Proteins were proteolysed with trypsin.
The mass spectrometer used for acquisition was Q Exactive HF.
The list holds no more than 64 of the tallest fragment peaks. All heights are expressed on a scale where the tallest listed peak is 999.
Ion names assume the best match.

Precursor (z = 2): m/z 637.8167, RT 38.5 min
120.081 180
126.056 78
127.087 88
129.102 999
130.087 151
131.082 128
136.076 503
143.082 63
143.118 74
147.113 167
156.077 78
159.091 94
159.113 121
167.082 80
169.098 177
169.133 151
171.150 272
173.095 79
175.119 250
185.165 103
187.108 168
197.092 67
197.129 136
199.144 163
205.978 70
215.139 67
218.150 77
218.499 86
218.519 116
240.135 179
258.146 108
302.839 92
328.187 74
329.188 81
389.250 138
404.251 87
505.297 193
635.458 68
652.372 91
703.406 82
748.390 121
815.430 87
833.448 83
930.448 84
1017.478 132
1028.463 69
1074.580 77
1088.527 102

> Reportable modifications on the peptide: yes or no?
No, none to report.

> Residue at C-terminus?
Lysine, written K.

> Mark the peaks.
* 147.113 = y1 +K
* 404.251 = y3 +KE
* 505.297 = y4 +T
* 652.372 = y5 +F
* 815.430 = y6 +Y
* 930.448 = y7 +D
* 1017.478 = y8 +S
* 1088.527 = y9 +A
* 187.108 = b2 +VS
* 258.146 = b3 +A
* 129.102 = y1-H2O
* 130.087 = y1-NH3
* 169.098 = b2-H2O
* 240.135 = b3-H2O
* 159.113 = a2
* 120.081 = imm(F)
* 136.076 = imm(Y)

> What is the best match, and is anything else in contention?
VSASDYFTKEK
Confidence: near certain, 99%
Competing matches: none found